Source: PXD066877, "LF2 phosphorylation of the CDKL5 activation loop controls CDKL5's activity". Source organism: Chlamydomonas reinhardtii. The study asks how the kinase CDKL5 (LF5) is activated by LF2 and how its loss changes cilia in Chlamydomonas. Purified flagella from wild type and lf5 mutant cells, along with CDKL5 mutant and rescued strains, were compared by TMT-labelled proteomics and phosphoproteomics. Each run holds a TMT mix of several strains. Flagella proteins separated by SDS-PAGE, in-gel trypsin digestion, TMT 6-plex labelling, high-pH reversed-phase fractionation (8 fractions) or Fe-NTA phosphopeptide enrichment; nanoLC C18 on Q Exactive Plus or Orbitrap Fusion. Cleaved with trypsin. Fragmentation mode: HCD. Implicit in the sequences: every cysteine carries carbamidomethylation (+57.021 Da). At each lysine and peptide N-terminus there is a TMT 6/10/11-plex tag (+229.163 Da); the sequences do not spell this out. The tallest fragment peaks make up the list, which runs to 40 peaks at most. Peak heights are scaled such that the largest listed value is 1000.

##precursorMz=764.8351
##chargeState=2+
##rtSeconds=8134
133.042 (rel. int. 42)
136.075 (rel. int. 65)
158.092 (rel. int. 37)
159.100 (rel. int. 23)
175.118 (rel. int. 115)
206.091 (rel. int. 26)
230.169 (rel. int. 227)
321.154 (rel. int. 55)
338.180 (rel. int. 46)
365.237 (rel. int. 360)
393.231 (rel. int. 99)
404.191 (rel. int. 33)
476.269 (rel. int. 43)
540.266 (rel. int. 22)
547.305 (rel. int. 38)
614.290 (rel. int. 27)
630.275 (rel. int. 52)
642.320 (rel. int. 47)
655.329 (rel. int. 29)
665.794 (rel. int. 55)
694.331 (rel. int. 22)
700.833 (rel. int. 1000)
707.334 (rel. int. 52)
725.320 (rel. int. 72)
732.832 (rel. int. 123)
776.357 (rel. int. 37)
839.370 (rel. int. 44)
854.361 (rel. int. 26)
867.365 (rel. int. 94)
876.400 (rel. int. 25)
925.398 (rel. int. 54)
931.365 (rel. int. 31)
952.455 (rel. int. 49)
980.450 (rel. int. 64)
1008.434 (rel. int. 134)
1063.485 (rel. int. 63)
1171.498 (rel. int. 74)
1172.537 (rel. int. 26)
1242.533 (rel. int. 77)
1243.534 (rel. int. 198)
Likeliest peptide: YM(ox)ACCLM(ox)YR
Chance of being right: 99%
Modifications: oxidation on M2 and oxidation on M7 | Formula: C61[13C]4H102N15[15N]O18S4 | Precursor error: +0.7 ppm | Cleavages seen: 5 of 8 | Measured neutral mass: 1527.656 Da
Peak assignments:
- 175.12: y1
- 338.18: y2
- 393.23: b1
- 540.27: b2
- 931.37: b5
- 158.09: y1-NH3
- 321.15: y2-NH3
- 694.33: y5-CH4SO
- 854.36: y6-CH4SO
- 925.40: y7-CH4SO
- 476.27: b2-CH4SO
- 547.31: b3-CH4SO
- 707.33: b4-CH4SO
- 867.37: b5-CH4SO
- 980.45: b6-CH4SO
- 365.24: a1
- 732.83: precursor-CH4SO++
- 133.04: Imm-C(cam)
- 136.08: Imm-Y
- 230.17: intact tag